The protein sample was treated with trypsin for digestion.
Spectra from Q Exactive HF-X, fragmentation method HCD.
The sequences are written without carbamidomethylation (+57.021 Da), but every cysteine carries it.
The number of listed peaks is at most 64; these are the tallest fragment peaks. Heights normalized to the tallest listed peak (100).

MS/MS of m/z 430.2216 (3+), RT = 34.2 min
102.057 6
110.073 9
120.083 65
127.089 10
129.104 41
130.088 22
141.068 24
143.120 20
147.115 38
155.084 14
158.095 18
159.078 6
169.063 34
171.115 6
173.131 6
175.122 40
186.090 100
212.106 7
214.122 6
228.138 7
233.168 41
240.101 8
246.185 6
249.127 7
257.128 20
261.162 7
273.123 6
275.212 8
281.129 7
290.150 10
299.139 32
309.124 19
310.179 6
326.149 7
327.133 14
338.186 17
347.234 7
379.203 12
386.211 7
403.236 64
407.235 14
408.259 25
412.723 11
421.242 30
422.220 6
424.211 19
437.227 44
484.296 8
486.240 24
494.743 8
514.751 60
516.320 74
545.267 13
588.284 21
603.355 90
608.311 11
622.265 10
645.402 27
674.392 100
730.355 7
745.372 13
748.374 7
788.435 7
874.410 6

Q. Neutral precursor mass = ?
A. Neutral mass: 1287.643 Da; formula: (m/z − 1.00728) × 3.

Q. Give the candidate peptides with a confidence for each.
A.
  LFGPEHSNPYK, 99%

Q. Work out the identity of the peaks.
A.
120.083,imm F
514.751,y(9)^2+
129.104,y(1)-H2O
233.168,a(2)
147.115,y(1)
299.139,internal SNP
486.240,y(8)^2+
130.088,y(1)-NH3
588.284,y(10)^2+
424.211,prec-H2O^3+
407.235,y(3)
745.372,y(6)
608.311,y(5)
110.073,imm H
281.129,internal SNP-H2O
261.162,b(2)
874.410,y(7)
310.179,y(2)
102.057,imm E
Probable second peptide in the scan: ANASILDR, 2+, precursor 430.24. Ions: y(1) 175.122, b(2) 186.090, b(3) 257.128, y(2) 290.150, y(3) 403.236, y(4) 516.320, y(5) 603.355, y(6) 674.392, y(7) 788.435